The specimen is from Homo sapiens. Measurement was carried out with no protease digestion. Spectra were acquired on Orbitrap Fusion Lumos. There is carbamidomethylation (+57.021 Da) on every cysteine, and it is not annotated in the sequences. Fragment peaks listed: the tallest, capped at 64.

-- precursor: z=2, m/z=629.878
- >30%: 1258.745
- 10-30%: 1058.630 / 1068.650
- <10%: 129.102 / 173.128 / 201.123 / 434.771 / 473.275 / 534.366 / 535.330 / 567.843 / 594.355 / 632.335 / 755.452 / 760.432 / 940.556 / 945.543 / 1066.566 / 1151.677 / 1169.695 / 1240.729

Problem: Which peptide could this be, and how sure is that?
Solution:
#1 SLIGKKGQQKTA - 99%

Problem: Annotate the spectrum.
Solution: 173.128 a2, 201.123 b2, 473.275 y9 2+, 632.335 y6, 760.432 y7, 940.556 b9, 945.543 y9, 1058.630 y10, 1068.650 b10, 1151.677 b11-H2O, 1169.695 b11, 1258.745 prec

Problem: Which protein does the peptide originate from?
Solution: Histone H2A.V (H2AZ2, Q71UI9), residues 117 to 128.